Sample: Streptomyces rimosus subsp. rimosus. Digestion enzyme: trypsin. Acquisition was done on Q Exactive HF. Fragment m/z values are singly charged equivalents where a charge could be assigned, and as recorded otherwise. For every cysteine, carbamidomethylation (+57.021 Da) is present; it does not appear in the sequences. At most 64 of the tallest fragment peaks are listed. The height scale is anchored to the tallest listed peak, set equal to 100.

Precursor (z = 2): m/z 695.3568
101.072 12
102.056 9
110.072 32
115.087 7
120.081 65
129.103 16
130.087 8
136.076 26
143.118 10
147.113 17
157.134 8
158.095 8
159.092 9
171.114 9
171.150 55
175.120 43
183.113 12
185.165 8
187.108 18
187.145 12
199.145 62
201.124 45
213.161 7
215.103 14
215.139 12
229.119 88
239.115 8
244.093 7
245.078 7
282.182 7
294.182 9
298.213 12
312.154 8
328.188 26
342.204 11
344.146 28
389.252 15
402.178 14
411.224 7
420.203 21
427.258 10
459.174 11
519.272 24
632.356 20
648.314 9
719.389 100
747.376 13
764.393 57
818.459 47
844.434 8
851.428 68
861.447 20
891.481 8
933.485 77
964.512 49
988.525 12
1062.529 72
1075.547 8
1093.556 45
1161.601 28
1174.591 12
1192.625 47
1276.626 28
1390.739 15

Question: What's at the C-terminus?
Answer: R, arginine.

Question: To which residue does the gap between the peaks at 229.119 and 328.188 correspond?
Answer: The gap equals 99.069 and corresponds to valine (V), which has a residue mass of 99.068.

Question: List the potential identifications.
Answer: IDVEDVSLVNMR (0.99)

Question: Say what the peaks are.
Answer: 102.056 (imm. E); 158.095 (y(1)-NH3); 175.120 (y(1)); 201.124 (a(2)); 229.119 (b(2)); 328.188 (b(3)); 344.146 (int. DVE); 420.203 (y(3)); 459.174 (int. DVED); 519.272 (y(4)); 632.356 (y(5)); 719.389 (y(6)); 818.459 (y(7)); 933.485 (y(8)); 1062.529 (y(9)); 1161.601 (y(10)); 1276.626 (y(11))

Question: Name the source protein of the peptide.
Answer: Oxidoreductase YteT (yteT, A0ABY3YW95), residues 245 to 256.

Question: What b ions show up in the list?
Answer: b2 and b3.

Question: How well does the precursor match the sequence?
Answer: Error in ppm: +1.5 (calculated m/z 695.3558).